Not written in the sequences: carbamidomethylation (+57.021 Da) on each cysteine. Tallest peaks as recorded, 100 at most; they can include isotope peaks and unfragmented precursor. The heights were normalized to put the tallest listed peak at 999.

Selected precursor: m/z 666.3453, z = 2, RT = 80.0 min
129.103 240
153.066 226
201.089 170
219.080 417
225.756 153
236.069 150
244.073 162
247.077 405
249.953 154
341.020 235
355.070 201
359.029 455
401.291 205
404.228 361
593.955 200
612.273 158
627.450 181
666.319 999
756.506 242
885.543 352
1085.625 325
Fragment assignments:
ion	m/z
y3 +ILR	401.291
y5 +LI	627.450
y6 +E	756.506
y7 +E	885.543
y9 +AE	1085.625
b2 +DM	247.077
a2	219.080
int(AE)	201.089
Best candidate: DMAEEELIILR - secure
Chemical formula: C57H98N14O20S | Monoisotopic mass: 1330.6803 Da | Precursor mass error: -3.2 ppm | Bonds covered: 5 of 10 | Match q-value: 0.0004 | Measured neutral mass: 1330.676 Da | Order not shown by the fragments: D1-M2, A3-E4, I9-R11

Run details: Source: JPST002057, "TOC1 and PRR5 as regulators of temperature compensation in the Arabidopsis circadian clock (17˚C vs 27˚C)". Biological source: Arabidopsis thaliana. Digestion protease: trypsin. MS instrument: Orbitrap Exploris 480 | fragmentation: HCD.